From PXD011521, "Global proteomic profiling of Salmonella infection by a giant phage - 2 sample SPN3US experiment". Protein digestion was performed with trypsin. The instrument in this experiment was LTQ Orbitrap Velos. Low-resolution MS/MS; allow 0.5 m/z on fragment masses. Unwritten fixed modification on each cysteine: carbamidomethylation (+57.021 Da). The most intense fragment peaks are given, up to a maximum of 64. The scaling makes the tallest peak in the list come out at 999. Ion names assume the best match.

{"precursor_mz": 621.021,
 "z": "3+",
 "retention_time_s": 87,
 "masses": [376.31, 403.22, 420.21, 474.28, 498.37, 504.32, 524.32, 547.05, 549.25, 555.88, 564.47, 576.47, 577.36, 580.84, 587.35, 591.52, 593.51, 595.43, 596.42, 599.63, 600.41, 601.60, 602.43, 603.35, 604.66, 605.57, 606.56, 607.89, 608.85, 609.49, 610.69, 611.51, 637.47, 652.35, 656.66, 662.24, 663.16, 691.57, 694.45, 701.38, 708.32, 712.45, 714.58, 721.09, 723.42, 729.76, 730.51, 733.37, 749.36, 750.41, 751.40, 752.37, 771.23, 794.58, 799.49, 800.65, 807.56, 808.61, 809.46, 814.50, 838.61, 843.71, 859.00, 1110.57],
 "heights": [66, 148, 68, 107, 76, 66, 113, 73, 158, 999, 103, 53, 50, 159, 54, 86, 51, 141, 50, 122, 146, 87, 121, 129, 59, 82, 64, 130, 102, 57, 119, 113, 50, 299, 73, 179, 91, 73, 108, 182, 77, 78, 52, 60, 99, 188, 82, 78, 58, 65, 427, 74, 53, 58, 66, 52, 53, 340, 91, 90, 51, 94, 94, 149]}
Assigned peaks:
- y3+ +EVR, 403.22
- y4+ +A, 474.28
- y5+ +I, 587.35
- y6+ +N, 701.38
- y7+ +I, 814.50
- y10+ +PAQ, 1110.57
- y10++, 555.88
- y11++ +V, 605.57
- b5+, 524.32
- b6+ +A, 595.43
- b7+ +G, 652.35
- b8+ +V, 751.40
- b12++, 580.84
- b14++ +NI, 694.45
- b16++ +AE, 794.58
- b8-H2O+, 733.37
- a8+, 723.42
- b8+ M+1, 752.37
Candidates:
- (+26)-VVADIAGVPAQINIAEVR (75%)
Measured neutral mass: 1860.041 Da